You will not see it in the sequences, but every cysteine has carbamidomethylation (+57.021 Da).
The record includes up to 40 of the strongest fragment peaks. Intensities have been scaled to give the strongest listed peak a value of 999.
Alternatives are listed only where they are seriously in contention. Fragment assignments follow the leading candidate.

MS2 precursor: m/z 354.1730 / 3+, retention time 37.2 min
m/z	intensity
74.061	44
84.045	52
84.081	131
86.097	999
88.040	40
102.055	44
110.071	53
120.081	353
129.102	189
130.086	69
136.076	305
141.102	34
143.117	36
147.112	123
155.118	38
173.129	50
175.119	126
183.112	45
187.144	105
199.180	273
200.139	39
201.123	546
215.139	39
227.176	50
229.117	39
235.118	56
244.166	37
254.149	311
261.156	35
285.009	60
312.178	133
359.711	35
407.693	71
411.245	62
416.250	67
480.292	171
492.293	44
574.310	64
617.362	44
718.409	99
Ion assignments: immonium E-H2O = 84.045; immonium L/I = 86.097; a1 = 88.040; immonium E = 102.055; immonium H = 110.071; immonium Y = 136.076; y1 = 175.119; a2 = 201.123; b2 = 229.117; y2 = 312.178; y6-H2O(2+) = 407.693; y3 = 411.245; y4 = 574.310
Best match: DIEEYVHR [0.99]
Modifications: none
Molecular formula: C46H69N13O16
Calculated monoisotopic mass: 1059.4985 Da
Error: -1.3 ppm
Explained intensity: 50%
Source protein: RNA helicase (A0A7M7H7Y5)
Protein's organism: Nasonia vitripennis

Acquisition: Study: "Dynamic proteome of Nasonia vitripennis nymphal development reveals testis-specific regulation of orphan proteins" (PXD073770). Sample species: Nasonia vitripennis. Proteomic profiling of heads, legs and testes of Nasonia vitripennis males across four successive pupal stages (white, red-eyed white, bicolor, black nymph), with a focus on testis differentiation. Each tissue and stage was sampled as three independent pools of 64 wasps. enzyme=trypsin. The experiment used Q Exactive HF as its mass spectrometer.